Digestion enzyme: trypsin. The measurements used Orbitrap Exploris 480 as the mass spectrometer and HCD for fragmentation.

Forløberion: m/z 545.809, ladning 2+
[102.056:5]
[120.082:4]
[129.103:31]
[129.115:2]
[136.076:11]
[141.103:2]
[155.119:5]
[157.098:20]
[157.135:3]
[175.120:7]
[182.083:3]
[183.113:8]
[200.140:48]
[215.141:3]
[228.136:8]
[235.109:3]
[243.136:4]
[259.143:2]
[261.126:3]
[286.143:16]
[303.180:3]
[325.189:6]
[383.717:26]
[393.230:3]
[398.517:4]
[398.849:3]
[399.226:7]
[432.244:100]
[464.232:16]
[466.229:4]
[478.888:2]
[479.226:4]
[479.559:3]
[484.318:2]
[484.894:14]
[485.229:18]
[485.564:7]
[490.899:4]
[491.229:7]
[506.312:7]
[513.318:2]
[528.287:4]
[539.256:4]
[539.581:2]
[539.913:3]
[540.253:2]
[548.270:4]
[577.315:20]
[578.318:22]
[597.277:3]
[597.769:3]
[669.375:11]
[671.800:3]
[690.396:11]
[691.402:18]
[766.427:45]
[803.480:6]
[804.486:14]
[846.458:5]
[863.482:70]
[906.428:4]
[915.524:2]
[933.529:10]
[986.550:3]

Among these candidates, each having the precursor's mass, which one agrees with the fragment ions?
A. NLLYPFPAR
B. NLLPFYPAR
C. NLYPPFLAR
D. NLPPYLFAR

D, sequence NLPPYLFAR.

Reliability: 99%
Peak annotations: y1 (175.12), y3 (393.23), y4 (506.31), y5 (669.38), y6 (766.43), y6++ (383.72), y7 (863.48), y7++ (432.24), b2 (228.14), b3 (325.19), y7-NH3 (846.46), a2 (200.14), internal PY (261.13), Imm-F (120.08), Imm-R (129.12), Imm-Y (136.08)
Looks chimeric with: GVELIIGMTR (2+, m/z 544.81): b2 (157.10), b3 (286.14), b4 (399.23), y4 (464.23), y5 (577.32), y6 (690.40), y7 (803.48)